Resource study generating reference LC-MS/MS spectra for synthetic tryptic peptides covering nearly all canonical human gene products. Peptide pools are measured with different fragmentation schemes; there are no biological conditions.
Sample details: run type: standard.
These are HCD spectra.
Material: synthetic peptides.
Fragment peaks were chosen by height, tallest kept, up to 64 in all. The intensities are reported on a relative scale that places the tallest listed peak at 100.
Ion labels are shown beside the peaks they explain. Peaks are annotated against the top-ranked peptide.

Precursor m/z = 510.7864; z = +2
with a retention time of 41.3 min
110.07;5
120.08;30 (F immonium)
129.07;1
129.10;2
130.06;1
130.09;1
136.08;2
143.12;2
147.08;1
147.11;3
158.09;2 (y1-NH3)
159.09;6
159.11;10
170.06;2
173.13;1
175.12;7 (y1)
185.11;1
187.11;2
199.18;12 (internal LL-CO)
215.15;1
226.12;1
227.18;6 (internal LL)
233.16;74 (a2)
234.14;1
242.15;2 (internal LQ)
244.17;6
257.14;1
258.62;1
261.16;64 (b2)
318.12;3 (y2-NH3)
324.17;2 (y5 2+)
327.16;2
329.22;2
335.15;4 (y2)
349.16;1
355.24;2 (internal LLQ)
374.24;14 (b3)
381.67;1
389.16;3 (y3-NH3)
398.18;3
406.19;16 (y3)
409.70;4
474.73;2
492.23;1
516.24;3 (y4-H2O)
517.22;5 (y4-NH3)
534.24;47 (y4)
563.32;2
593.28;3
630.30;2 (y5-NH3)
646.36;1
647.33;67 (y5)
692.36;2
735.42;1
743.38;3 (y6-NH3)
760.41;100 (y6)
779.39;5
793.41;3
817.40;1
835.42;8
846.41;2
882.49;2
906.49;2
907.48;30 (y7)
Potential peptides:
1. IFLLQAC(cam)R (confident)
Precursor mass error: -0.4 ppm
Explained intensity: 83%
Backbone bonds with an ion: 7 of 7
Stretches of unproven order: none